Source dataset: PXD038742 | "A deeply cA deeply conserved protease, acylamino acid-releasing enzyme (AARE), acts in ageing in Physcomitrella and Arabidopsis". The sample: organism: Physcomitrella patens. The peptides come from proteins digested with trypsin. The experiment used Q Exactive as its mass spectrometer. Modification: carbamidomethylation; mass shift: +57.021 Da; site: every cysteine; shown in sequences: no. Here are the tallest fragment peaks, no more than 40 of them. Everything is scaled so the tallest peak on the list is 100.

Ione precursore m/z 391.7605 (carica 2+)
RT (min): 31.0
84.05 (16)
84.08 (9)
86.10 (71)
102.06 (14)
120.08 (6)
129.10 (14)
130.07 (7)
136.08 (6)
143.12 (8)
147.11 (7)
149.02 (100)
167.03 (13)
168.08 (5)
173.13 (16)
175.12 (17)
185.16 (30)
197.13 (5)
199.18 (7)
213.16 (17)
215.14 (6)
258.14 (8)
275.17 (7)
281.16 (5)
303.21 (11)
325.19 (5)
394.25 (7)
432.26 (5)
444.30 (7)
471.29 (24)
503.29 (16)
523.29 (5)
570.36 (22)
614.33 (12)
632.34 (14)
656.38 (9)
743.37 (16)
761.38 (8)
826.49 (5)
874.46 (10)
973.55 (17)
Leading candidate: LVVPVQK
Confidence: almost certain, 98%
Other candidates: none
Chemical formula: C37H67N9O9
Theoretical neutral mass: 781.5062 Da
Bonds covered: 4 of 6
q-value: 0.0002
From protein: K Homology domain-containing protein (LOC112291554, A0A7I4AT03)
Order not shown by the fragments: L1-V2, P4-V5
Peaks accounted for:
| m/z | ion |
|---|---|
| 86.10 | imm(L/I) |
| 185.16 | a2+ |
| 471.29 | y4+ |
| 570.36 | y5+ |
| 213.16 | b2+ |
| 84.05 | imm(Q-NH3) |
| 129.10 | y1-H2O+ |
| 84.08 | imm(K-NH3) |
| 258.14 | y2-NH3+ |
| 275.17 | y2+ |
| 147.11 | y1+ |
| 325.19 | internal-PVQ |